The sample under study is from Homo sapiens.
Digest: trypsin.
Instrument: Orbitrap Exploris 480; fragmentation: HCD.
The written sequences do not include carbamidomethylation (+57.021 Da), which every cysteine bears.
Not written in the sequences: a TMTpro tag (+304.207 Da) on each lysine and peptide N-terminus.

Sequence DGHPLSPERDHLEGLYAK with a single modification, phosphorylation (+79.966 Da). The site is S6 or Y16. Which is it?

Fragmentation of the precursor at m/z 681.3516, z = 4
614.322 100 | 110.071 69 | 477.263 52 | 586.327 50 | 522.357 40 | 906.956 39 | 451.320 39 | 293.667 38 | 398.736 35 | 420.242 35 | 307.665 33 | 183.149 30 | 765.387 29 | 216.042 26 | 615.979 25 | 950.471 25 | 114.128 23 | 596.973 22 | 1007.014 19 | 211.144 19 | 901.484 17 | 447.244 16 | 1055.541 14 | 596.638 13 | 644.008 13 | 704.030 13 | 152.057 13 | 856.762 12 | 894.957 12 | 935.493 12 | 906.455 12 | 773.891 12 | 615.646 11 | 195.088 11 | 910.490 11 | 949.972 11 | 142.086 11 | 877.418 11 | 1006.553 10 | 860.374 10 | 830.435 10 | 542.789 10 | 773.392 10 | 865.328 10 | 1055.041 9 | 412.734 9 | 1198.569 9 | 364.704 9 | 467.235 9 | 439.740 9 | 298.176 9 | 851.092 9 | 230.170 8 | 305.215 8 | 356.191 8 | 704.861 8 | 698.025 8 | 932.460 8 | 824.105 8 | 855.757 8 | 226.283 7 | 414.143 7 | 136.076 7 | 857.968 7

Modified at Y16: DGHPLSPERDHLEGLY[Phospho]AK. Y16 accounts for b13(3+) at 596.638, y3 at 765.387 and y5 at 935.493, which S6 cannot do.

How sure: 99%
Peak annotations:
* 451.320 = y1
* 522.357 = y2
* 765.387 = y3
* 439.740 = y4(2+)
* 935.493 = y5
* 906.455 = y12(2+)
* 949.972 = y13(2+)
* 1055.041 = y15(2+)
* 420.242 = b1
* 477.263 = b2
* 614.322 = b3
* 307.665 = b3(2+)
* 356.191 = b4(2+)
* 412.734 = b5(2+)
* 704.861 = b10(2+)
* 773.392 = b11(2+)
* 596.638 = b13(3+)
* 615.646 = b14(3+)
* 447.244 = b6-H2O(2+)
* 586.327 = a3
* 183.149 = int(PL-CO)
* 195.088 = int(GH)
* 211.144 = int(PL)
* 298.176 = int(PLS)
* 414.143 = int(GLY[Phospho])
* 110.071 = immonium H
* 136.076 = immonium Y
* 216.042 = immonium Y(ph)
* 305.215 = tag ion
* 596.973 = b13(3+) isotope
* 773.891 = b11(2+) isotope
* 950.471 = y13(2+) isotope
* 1055.541 = y15(2+) isotope